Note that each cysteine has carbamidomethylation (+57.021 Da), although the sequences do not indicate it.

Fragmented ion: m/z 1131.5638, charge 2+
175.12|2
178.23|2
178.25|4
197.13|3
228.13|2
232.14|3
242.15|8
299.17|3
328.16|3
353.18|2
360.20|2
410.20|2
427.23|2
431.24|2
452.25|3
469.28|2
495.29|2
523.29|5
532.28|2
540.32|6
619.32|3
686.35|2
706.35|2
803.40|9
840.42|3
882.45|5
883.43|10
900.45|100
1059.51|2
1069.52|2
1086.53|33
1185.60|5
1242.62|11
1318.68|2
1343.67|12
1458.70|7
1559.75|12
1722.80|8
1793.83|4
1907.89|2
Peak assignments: y1+ +R (175.12) | y2+ +G (232.14) | y3+ +Q (360.20) | y4+ +A (431.24) | y5+ +T (532.28) | y6+ +S (619.32) | y7+ +S (706.35) | y8+ +P (803.40) | y9+ +P (900.45) | y10+ +W (1086.53) | y11+ +V (1185.60) | y12+ +G (1242.62) | y13+ +T (1343.67) | y14+ +D (1458.70) | y15+ +T (1559.75) | y16+ +Y (1722.80) | y17+ +A (1793.83) | y18+ +N (1907.89) | b3+ +AAV (242.15) | b5+ +LN (469.28) | b6+ +A (540.32) | y9-H2O+ (882.45) | y9-NH3+ (883.43) | b5-NH3+ (452.25) | b6-NH3+ (523.29) | b7-NH3+ (686.35) | b11-H2O+ (1059.51) | internal LN (228.13) | internal LNA (299.17)
Putative IDs:
* AAVLNAYTDTGVWPPSSTAQGR (confidence 99%)
Mods: none | Calculated mass: 2261.1077 Da | Precursor error: +2.4 ppm | Explained intensity: 91% | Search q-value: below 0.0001 | Observed mass: 2261.113 Da

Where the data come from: In terms of species, the sample is from Moorella thermoacetica ATCC 39073. Proteins extracted with 1% SDS and 8 M urea, sonicated, trypsin digested, C18 spin column cleanup; EASY-nano-LC 1200 coupled to Orbitrap Fusion Lumos, DDA, label-free. Sample conditions: strain: ATCC 39073. The peptides result from digestion with trypsin. Fragmentation was carried out by HCD, with Orbitrap Fusion Lumos as the instrument.